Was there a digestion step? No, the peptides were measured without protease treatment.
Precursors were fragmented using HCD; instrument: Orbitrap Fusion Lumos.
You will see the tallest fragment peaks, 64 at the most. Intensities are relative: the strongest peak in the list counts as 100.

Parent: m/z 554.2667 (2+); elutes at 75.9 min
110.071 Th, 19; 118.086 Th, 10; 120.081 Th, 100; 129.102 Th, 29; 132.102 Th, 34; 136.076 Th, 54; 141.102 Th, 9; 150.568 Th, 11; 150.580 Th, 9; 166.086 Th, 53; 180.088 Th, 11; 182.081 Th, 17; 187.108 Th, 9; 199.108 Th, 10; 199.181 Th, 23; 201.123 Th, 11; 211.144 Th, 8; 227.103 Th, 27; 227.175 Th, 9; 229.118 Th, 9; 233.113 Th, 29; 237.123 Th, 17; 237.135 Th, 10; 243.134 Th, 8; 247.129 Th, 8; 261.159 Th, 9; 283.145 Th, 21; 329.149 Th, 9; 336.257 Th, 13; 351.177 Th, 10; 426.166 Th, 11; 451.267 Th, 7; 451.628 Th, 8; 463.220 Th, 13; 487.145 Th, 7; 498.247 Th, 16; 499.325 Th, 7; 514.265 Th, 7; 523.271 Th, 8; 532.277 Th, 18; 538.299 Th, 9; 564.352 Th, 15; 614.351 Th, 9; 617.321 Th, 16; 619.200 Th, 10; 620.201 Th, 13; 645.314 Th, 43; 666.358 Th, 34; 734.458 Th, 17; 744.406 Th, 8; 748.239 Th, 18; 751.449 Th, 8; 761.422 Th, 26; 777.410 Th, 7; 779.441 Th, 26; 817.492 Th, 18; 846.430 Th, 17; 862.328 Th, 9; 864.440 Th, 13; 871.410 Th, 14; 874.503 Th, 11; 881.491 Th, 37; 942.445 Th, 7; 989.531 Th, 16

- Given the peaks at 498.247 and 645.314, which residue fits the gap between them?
  Between the peaks lies a gap of 147.067, matching phenylalanine (F), for which the residue mass is 147.068.

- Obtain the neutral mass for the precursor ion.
  It comes to 1106.519 Da, via (m/z − 1.00728) × 2.

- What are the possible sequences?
  #1 VHNFFPEAF (confidence 0.99)

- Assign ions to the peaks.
  120.081 [F immonium] | 166.086 [y1] | 645.314 [b5] | 110.071 [H immonium] | 237.123 [y2] | 498.247 [b4] | 617.321 [a5] | 871.410 [b7] | 463.220 [y4] | 237.135 [b2] | 351.177 [b3] | 942.445 [b8]
Probably co-isolated: LIM(ox)GLILRY, charge 2, m/z 554.33; its peaks: 182.081 [y1] | 227.175 [b2] | 451.267 [y3] | 564.352 [y4] | 734.458 [y6] | 881.491 [y7]